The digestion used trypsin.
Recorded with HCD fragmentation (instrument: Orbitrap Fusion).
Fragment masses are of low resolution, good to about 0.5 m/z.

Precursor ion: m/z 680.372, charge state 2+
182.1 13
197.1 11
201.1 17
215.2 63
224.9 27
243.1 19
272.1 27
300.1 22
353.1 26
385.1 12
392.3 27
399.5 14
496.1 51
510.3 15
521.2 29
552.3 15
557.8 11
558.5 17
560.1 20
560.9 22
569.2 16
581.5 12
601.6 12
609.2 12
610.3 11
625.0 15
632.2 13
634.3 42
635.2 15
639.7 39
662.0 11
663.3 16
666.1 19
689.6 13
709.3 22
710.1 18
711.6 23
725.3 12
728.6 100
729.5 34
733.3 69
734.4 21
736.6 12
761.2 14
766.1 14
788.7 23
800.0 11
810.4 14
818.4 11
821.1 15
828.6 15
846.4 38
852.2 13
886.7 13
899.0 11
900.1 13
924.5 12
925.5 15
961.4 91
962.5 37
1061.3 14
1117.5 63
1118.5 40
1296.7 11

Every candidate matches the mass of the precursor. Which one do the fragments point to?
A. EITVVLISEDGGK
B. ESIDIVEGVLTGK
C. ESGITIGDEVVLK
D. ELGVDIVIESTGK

D

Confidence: very high, 99%
Annotated peaks: 215.2 a2; 243.1 b2; 272.1 a3; 300.1 b3; 392.3 y4; 496.1 b5-H2O; 521.2 y5; 609.2 b6-H2O; 634.3 y6; 635.2 y6 M+1; 733.3 y7; 734.4 y7 M+1; 846.4 y8; 961.4 y9; 962.5 y9 M+1; 1117.5 y11; 1118.5 y11 M+1